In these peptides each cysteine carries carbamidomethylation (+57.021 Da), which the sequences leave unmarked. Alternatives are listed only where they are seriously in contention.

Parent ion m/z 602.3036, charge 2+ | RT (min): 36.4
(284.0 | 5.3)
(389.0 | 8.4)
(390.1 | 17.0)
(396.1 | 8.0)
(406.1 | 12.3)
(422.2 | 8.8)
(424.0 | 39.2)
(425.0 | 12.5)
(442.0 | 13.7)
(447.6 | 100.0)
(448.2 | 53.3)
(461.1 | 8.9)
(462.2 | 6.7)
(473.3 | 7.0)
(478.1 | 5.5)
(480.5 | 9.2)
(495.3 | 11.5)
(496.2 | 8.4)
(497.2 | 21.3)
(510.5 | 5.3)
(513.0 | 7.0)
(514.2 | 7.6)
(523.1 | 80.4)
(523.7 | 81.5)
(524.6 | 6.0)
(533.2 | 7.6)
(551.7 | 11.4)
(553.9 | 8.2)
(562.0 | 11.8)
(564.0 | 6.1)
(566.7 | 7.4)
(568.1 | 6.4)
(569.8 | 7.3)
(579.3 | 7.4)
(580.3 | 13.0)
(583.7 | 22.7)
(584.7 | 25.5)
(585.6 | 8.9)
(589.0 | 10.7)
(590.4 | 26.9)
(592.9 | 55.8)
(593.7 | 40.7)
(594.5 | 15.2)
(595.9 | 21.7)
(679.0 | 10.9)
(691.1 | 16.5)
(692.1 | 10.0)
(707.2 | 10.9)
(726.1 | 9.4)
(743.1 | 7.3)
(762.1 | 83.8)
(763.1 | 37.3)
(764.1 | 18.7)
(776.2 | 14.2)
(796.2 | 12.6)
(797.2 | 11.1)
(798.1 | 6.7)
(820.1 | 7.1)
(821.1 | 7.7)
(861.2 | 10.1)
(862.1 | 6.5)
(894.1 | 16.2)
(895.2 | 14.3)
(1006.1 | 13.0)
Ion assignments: 390.1 is y3 | 461.1 is y4 | 562.0 is y5 | 691.1 is y6 | 762.1 is y7 | 861.2 is y8 | 523.7 is y10^2+ | 551.7 is y11^2+ | 442.0 is b5 | 513.0 is b6 | 743.1 is b8 | 424.0 is b5-18 | 796.2 is b9-18 | 592.9 is prec-18^2+ | 425.0 is b5-18 iso1 | 763.1 is y7 iso1 | 862.1 is y8 iso1
Rank 1: TGPSVAETAWGK (confidence 0.99)
PTMs: none | Neutral mass: 1202.593 Da | Stretches of unproven order: P3-S4, W10-K12

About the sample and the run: Untargeted LC-MS runs of samples labelled Opuntia (prickly pear cactus), in two groups coded E and EndoR that were acquired on different occasions. The proteins underwent trypsin digestion. Note that fragmentation was by CID. Fragment m/z values are accurate only to about 0.5.